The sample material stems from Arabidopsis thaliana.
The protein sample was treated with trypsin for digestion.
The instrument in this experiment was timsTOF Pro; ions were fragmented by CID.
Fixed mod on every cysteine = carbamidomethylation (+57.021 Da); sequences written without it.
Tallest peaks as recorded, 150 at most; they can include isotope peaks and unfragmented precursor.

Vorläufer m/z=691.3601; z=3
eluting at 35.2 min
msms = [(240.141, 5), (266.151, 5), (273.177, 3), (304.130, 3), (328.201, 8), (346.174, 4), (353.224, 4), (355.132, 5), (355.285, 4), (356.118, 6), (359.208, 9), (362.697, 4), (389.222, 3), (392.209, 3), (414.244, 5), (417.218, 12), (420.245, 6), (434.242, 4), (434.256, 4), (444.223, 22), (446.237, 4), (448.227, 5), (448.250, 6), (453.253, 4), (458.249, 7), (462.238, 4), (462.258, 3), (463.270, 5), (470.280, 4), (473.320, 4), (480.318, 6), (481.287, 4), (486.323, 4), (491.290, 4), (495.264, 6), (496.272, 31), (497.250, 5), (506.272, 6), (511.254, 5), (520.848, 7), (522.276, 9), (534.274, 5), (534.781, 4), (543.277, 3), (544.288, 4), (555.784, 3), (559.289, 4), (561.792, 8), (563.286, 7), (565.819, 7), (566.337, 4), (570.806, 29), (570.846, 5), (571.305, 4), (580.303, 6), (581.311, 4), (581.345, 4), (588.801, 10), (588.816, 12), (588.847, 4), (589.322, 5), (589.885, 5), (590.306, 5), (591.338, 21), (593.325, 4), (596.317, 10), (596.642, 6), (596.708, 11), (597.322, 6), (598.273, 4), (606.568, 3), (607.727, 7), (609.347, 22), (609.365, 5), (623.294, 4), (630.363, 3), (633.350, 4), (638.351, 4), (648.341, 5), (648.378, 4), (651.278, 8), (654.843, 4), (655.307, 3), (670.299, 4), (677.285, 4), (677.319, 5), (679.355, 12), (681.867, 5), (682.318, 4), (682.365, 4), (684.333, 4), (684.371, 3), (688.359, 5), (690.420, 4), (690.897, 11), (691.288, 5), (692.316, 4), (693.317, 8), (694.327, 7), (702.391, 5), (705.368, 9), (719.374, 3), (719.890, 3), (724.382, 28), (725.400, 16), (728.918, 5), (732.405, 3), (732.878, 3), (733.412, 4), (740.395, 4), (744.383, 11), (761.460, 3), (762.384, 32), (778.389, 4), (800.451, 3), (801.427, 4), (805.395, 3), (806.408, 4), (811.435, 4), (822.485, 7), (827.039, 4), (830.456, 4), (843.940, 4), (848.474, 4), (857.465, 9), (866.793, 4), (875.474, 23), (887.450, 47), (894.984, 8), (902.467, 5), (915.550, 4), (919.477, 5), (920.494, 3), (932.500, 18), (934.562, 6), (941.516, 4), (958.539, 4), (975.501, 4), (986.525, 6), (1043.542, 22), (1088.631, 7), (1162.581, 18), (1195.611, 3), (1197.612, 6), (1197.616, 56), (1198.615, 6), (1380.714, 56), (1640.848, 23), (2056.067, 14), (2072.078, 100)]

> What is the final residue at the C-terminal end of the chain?
Residue: arginine (R).

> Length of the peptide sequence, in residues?
20 residues in total.

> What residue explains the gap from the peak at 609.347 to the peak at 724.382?
The match is aspartate (D): gap 115.035, residue mass 115.027.

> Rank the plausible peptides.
{"EGVKYGAGIGPGVYDIHSPR": "very strong"}

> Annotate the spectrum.
y3 at 359.21 | y6(2+) at 362.70 | b4 at 414.24 | int PGVY at 417.22 | y7(2+) at 444.22 | y4 at 496.27 | b11-H2O(2+) at 506.27 | y9(2+) at 522.28 | b5-H2O at 559.29 | y10-H2O(2+) at 561.79 | y10(2+) at 570.81 | y10(2+) 13C at 571.31 | y11-H2O(2+) at 590.31 | y5-H2O at 591.34 | b13(2+) at 593.33 | y17(3+) at 596.32 | y5 at 609.35 | y13(2+) at 684.37 | b7 at 705.37 | y14(2+) at 719.89 | y6 at 724.38 | b8-H2O at 744.38 | b8 at 762.38 | b9-H2O at 857.47 | b9 at 875.47 | y7 at 887.45 | b10 at 932.50 | y8 at 986.53 | y9 at 1043.54 | y11 at 1197.61 | y11 13C at 1198.62 | y16-H2O at 1640.85 | precursor at 2072.08